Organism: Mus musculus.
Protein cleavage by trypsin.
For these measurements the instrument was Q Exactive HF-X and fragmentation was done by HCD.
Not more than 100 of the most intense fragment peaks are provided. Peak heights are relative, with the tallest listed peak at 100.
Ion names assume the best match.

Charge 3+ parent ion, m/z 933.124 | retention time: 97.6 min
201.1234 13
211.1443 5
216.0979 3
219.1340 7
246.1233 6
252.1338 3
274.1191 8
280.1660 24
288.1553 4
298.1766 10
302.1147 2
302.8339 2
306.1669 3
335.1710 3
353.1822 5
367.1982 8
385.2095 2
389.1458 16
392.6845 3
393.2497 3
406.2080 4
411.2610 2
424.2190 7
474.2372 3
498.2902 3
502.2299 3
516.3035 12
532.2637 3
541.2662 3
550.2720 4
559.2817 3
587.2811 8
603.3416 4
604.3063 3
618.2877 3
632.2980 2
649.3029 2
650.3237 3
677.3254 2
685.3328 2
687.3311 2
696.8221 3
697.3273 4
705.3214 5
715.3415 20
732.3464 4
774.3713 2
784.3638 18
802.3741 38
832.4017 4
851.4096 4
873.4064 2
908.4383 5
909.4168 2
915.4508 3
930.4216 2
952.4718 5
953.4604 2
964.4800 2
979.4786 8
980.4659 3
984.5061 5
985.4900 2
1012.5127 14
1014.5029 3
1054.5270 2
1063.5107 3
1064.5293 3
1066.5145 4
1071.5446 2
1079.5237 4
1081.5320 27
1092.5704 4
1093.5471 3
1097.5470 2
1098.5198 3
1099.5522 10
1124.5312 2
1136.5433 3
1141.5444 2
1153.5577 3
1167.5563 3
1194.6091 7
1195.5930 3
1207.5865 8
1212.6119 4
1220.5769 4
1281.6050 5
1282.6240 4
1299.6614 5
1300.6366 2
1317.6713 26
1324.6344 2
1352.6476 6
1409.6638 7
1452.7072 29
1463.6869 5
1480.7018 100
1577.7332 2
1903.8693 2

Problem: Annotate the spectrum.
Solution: 219.1340 y2, 306.1669 y3, 516.3035 y5, 603.3416 y6, 1317.6713 y13, 274.1191 b2, 389.1458 b3, 502.2299 b4, 649.3029 b5, 952.4718 b7, 1066.5145 b8, 1167.5563 b9, 1281.6050 b10, 1352.6476 b11, 1409.6638 b12, 1480.7018 b13, 1577.7332 b14, 1141.5444 b21^2+, 201.1234 y2-H2O, 288.1553 y3-H2O, 498.2902 y5-H2O, 1299.6614 y13-H2O, 1300.6366 y13-NH3, 632.2980 b10-H2O^2+, 696.8221 b12-NH3^2+, 1463.6869 b13-NH3, 732.3464 b13-NH3^2+, 908.4383 b17-NH3^2+, 246.1233 a2, 474.2372 a4, 1452.7072 a13, 211.1443 internal PL, 216.0979 internal NT, 252.1338 internal PPG, 280.1660 internal SPL-H2O, 298.1766 internal SPL, 302.1147 internal WD, 353.1822 internal PPGT, 385.2095 internal SPLS, 411.2610 internal PLSL, 424.2190 internal PPGTA, 587.2811 internal PPGTAY, 618.2877 internal PGTAYQ, 697.3273 b12-NH3^2+ isotope

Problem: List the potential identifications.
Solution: SWDIFFRNTNAGAPPGTAYQSPLSLS
Match confidence: 99%
Other candidates: none in contention